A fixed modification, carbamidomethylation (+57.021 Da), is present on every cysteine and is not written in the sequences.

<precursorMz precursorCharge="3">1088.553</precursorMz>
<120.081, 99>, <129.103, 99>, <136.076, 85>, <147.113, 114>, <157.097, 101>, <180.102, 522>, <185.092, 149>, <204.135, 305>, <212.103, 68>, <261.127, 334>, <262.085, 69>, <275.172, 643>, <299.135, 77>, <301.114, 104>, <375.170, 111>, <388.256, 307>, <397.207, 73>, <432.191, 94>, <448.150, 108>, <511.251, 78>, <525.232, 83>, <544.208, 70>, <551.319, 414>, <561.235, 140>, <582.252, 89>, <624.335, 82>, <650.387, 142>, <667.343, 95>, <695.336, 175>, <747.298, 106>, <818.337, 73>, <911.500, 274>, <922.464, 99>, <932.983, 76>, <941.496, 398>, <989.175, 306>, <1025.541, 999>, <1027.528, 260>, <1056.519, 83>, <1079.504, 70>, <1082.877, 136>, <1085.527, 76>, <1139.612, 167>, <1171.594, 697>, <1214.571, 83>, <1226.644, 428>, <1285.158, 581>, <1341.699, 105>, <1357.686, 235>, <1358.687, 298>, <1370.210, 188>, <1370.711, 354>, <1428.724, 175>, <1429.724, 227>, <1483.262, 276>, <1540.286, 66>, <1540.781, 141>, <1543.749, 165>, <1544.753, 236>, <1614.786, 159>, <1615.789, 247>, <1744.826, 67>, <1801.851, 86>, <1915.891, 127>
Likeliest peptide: SPNPEGINIYEPAPPTGPTQ[Deamidated]RPLETLGNFR
Assignment confidence: fair
Close rivals: SPNPEGINIYEPAPPTGPTQRPLETLGN[Deamidated]FR (speculative)
Peaks accounted for (top candidate):
<120.081, 99> immonium F, <129.103, 99> ?, <136.076, 85> immonium Y, <147.113, 114> ?, <157.097, 101> a2, <180.102, 522> ?, <185.092, 149> b2, <204.135, 305> ?, <212.103, 68> ?, <261.127, 334> ?, <262.085, 69> ?, <275.172, 643> ?, <299.135, 77> b3, <301.114, 104> ?, <375.170, 111> ?, <388.256, 307> ?, <397.207, 73> int PEGI, <432.191, 94> ?, <448.150, 108> ?, <511.251, 78> int PEGIN, <525.232, 83> b5, <544.208, 70> ?, <551.319, 414> ?, <561.235, 140> ?, <582.252, 89> b6, <624.335, 82> int PEGINI, <650.387, 142> ?, <667.343, 95> a7, <695.336, 175> b7, <747.298, 106> ?, <818.337, 73> ?, <911.500, 274> ?, <922.464, 99> b9, <932.983, 76> y17-NH3(2+), <941.496, 398> y17(2+), <989.175, 306> y27(3+), <1025.541, 999> y19(2+), <1027.528, 260> ?, <1056.519, 83> ?, <1079.504, 70> ?, <1082.877, 136> prec-NH3(3+), <1085.527, 76> b10, <1139.612, 167> ?, <1171.594, 697> y21(2+), <1214.571, 83> b11, <1226.644, 428> ?, <1285.158, 581> y23(2+), <1341.699, 105> y24(2+), <1357.686, 235> ?, <1358.687, 298> ?, <1370.210, 188> y25(2+), <1370.711, 354> y25(2+) iso1, <1428.724, 175> ?, <1429.724, 227> ?, <1483.262, 276> y27(2+), <1540.286, 66> y28(2+), <1540.781, 141> y28(2+) iso1, <1543.749, 165> ?, <1544.753, 236> ?, <1614.786, 159> ?, <1615.789, 247> ?, <1744.826, 67> ?, <1801.851, 86> ?, <1915.891, 127> ?

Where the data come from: Derived from Homo sapiens. Proteins were proteolysed with trypsin. The method of fragmentation was HCD.